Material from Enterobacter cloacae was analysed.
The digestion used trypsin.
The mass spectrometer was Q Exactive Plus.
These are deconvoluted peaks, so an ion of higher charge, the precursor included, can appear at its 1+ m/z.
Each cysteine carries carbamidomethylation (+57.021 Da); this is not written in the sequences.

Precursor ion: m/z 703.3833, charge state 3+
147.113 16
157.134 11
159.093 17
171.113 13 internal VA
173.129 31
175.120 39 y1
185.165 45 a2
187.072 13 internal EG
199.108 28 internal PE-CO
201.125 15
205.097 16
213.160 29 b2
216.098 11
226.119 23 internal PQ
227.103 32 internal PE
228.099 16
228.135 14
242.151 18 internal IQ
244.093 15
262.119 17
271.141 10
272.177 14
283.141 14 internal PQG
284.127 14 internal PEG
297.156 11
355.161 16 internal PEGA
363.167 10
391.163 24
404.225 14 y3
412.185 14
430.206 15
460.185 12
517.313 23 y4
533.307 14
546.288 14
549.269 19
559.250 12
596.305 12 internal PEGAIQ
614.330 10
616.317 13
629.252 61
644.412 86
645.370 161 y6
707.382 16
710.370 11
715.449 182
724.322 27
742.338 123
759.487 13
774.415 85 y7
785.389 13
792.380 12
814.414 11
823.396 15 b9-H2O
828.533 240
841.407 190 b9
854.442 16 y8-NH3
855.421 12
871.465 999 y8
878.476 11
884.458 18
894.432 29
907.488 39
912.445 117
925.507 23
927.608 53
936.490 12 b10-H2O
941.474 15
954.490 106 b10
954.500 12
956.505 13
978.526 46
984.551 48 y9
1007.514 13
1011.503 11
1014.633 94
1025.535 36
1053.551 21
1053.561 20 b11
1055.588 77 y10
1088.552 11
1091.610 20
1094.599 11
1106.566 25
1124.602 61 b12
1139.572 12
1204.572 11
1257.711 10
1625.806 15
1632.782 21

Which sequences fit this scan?
VLPQGSGSDLVALPEGAIQTR (prob. 0.99)

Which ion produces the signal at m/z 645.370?
Identity of m/z 645.370: y6 - the last 6 residues (GAIQTR), charge 1+.

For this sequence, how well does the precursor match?
The m/z calculates to 703.3831, so the error is +0.3 ppm.

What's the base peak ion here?
The peak at m/z 871.465 belongs to y8, i.e. the last 8 residues (PEGAIQTR), charge 1+.